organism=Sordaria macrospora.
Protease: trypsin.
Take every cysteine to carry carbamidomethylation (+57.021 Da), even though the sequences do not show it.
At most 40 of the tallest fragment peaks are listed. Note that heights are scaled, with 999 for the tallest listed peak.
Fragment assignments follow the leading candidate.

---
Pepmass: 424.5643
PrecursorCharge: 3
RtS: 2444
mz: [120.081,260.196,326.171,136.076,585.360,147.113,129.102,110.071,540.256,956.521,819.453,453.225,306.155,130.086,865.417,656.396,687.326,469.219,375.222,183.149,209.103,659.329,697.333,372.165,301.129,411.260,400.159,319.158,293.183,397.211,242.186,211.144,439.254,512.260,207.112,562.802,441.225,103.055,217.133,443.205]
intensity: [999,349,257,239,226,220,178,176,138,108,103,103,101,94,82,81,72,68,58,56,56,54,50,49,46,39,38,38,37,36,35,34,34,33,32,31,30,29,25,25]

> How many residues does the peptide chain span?
11 residues long.

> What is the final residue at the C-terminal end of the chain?
Lysine (K).

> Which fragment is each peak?
* 147.113 = y1+ +K
* 260.196 = y2+ +I
* 375.222 = y3+ +D
* 585.360 = y5+ +PI
* 293.183 = y5++
* 656.396 = y6+ +A
* 819.453 = y7+ +Y
* 956.521 = y8+ +H
* 562.802 = y10++ +PA
* 453.225 = b4+
* 687.326 = b6+ +YA
* 129.102 = y1-H2O+
* 130.086 = y1-NH3+
* 242.186 = y2-H2O+
* 217.133 = a2+
* 659.329 = a6+
* 183.149 = internal PI-CO
* 209.103 = internal AH
* 211.144 = internal PI
* 301.129 = internal HY
* 306.155 = internal PAH
* 326.171 = internal PID
* 372.165 = internal AHY
* 439.254 = internal PIDI
* 443.205 = internal AHYA
* 469.219 = internal PAHY
* 540.256 = internal PAHYA
* 110.071 = H immonium
* 120.081 = F immonium
* 136.076 = Y immonium

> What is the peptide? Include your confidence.
FPAHYAPIDIK
Chance of being right: 99%

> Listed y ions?
y1, y2, y3, y5, y6, y7, y8 and y10.

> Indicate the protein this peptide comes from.
Pyrroloquinoline quinone-dependent pyranose dehydrogenase beta-propeller domain-containing protein (SMACR_09305, A0A8S8ZWW0), residues 331 to 341.

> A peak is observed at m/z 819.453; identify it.
The peak at m/z 819.453 comes from y7+, that is, the last 7 residues (YAPIDIK), charge 1+.

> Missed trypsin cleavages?
No, none.